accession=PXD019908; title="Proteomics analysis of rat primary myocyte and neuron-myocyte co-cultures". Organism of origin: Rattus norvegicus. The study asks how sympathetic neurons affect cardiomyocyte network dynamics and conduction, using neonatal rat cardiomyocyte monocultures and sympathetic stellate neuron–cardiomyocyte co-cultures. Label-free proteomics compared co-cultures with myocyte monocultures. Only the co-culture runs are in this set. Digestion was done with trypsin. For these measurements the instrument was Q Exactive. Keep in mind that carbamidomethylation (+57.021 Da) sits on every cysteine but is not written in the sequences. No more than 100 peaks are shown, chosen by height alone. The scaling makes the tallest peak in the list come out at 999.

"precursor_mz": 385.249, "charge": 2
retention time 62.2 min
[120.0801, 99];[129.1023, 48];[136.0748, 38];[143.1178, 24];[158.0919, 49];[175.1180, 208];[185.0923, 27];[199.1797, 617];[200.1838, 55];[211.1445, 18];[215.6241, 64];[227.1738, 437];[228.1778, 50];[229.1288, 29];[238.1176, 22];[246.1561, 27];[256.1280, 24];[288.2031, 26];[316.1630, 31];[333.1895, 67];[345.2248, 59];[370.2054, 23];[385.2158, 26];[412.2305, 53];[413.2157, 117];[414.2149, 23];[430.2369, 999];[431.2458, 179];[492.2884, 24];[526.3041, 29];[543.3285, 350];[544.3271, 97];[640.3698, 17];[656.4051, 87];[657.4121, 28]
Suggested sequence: LLIPSAR (99%)
Calculated mass: 768.4858 Da | Backbone bonds with an ion: 6 of 6 | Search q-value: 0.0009 | Taxon: Rattus norvegicus | Precursor neutral mass: 768.483 Da | Residues the ladder does not order: none
Annotation:
158.0919,y1-NH3
175.1180,y1
185.0923,internal PS
199.1797,a2
200.1838,a2 iso1
211.1445,internal IP
215.6241,y4^2+
227.1738,b2
228.1778,b2 iso1
229.1288,y2-NH3
238.1176,internal PSA-H2O
246.1561,y2
256.1280,internal PSA
316.1630,y3-NH3
333.1895,y3
412.2305,y4-H2O
413.2157,y4-NH3
414.2149,y4-NH3 iso1
430.2369,y4
526.3041,y5-NH3
543.3285,y5
544.3271,y5 iso1
656.4051,y6
657.4121,y6 iso1